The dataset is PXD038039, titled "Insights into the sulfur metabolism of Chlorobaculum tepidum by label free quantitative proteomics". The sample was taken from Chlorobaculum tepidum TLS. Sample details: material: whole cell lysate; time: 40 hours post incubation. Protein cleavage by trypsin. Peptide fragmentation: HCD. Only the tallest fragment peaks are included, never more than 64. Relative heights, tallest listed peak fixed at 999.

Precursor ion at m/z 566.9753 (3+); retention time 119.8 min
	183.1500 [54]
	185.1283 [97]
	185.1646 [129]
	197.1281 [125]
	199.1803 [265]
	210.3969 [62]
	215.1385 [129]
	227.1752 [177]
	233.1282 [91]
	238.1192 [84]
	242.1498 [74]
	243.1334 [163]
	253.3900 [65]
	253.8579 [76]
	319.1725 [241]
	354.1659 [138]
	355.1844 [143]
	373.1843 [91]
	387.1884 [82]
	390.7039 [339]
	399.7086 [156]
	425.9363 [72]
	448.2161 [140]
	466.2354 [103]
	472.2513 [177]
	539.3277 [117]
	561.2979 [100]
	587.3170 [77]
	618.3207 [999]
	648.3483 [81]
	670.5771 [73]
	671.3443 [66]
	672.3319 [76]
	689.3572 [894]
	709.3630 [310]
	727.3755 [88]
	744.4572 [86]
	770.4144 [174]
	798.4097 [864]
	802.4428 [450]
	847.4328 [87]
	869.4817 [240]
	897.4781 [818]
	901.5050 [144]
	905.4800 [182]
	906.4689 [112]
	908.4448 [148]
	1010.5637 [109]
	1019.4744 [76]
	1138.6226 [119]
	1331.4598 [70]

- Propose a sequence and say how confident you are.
  RTDVPGTAVLAGIEGSR
Certainty: 0.99

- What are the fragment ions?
  int LA	185.1283
int VP	197.1281
int IE-28	215.1385
int LAG	242.1498
int IE	243.1334
y3	319.1725
b7-18^2	355.1844
b3	373.1843
int IEGS	387.1884
b8-18^2	390.7039
b8^2	399.7086
y4	448.2161
b4	472.2513
y5	561.2979
y6	618.3207
y7-18	671.3443
y7-17	672.3319
y7	689.3572
b7-18	709.3630
b7	727.3755
a8	770.4144
b8	798.4097
y8	802.4428
a9	869.4817
b9	897.4781
y9	901.5050
b10	1010.5637
b12	1138.6226

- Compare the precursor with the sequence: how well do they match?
  A theoretical m/z of 566.9760 puts the error at -1.2 ppm.

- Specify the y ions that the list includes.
  y3, y4, y5, y6, y7, y8 and y9.

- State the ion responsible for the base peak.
  Assignment for m/z 618.3207: y6, i.e. the last 6 residues (GIEGSR), charge 1+.